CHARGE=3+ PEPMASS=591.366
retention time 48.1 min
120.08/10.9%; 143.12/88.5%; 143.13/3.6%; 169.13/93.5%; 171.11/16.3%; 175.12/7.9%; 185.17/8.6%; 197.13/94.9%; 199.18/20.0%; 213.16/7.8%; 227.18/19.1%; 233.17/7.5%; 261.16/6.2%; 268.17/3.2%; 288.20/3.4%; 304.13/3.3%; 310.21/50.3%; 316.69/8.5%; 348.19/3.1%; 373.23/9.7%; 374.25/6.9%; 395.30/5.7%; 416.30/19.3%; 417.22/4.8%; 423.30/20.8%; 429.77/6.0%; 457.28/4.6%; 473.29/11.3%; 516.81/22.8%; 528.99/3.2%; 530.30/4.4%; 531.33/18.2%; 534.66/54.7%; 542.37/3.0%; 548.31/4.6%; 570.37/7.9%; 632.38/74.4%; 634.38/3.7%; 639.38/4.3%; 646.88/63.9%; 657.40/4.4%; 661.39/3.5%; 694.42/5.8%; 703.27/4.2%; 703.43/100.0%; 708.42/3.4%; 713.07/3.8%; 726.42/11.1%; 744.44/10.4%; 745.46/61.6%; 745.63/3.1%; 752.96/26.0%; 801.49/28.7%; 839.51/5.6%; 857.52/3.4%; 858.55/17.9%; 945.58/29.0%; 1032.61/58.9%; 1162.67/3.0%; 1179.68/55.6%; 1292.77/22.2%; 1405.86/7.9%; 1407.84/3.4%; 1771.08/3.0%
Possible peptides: {"GIPVILFSSLITDKLR": 0.99}
Modifications: none
Chemical formula: C83H142N20O22
Bond coverage: 14 of 15
Protein: Chemotaxis protein CheV (cheV-1, Q72G07)
Position in protein: 270-285
Measured neutral mass: 1771.076 Da
Residues the ladder does not order: G1-I2
Peaks accounted for:
- F immonium, 120.08
- a_2, 143.12
- internal PV-CO, 169.13
- b_2, 171.11
- y_1, 175.12
- internal VI-CO, 185.17
- internal PV, 197.13
- internal IL-CO, 199.18
- internal VI, 213.16
- internal IL, 227.18
- internal LF-CO, 233.17
- internal LF, 261.16
- b_3, 268.17
- y_2, 288.20
- internal IPV, 310.21
- y_5++, 316.69
- internal LFS, 348.19
- y_6++, 373.23
- internal ILF, 374.25
- y_3, 416.30
- internal IPVI, 423.30
- y_7++, 429.77
- y_8++, 473.29
- y_9++, 516.81
- y_4, 531.33
- y_14+++, 534.66
- internal PVILF, 570.37
- y_5, 632.38
- y_11++, 646.88
- internal PVILFS, 657.40
- y_12-H2O++, 694.42
- y_12++, 703.43
- y_13-NH3++, 744.44
- y_6, 745.46
- y_13++, 752.96
- y_14++, 801.49
- y_7, 858.55
- y_8, 945.58
- y_9, 1032.61
- y_10, 1179.68
- y_11, 1292.77
- y_12, 1405.86

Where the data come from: The study's record names Nitratidesulfovibrio vulgaris str. Hildenborough and Methanococcus maripaludis S2. Sample conditions: material: whole cells; medium: CCMA medium, anaerobic, 37 °C; time: stationary phase. For digestion, trypsin was used. Acquisition details: instrument Orbitrap Exploris 480, fragmentation HCD.